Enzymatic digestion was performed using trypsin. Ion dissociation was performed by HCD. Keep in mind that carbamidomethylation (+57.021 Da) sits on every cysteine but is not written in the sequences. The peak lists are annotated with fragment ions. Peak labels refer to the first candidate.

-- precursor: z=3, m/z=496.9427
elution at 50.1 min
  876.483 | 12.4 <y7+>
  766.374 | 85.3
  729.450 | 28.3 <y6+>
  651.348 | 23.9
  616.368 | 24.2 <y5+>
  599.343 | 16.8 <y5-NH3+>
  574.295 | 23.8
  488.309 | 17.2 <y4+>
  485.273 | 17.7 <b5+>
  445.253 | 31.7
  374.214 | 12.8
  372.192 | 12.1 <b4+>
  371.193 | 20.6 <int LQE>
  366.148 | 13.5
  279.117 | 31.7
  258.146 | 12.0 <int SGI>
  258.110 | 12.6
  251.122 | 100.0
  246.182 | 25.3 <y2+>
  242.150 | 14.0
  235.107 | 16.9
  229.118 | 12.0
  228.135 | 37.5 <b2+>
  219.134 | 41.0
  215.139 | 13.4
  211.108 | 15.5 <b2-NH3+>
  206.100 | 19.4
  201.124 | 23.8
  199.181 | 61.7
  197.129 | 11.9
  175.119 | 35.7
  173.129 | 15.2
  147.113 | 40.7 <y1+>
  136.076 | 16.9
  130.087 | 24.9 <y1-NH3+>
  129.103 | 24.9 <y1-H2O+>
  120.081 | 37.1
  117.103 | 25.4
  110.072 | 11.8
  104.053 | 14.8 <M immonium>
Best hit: VQSGIQM(ox)LQEIVK [confident, 99%]
Mods: oxidation on M7
Elemental formula: C64H113N17O21S
Calculated mass: 1487.8018 Da
Precursor mass error: +3.0 ppm
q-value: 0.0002
Neutral mass: 1487.806 Da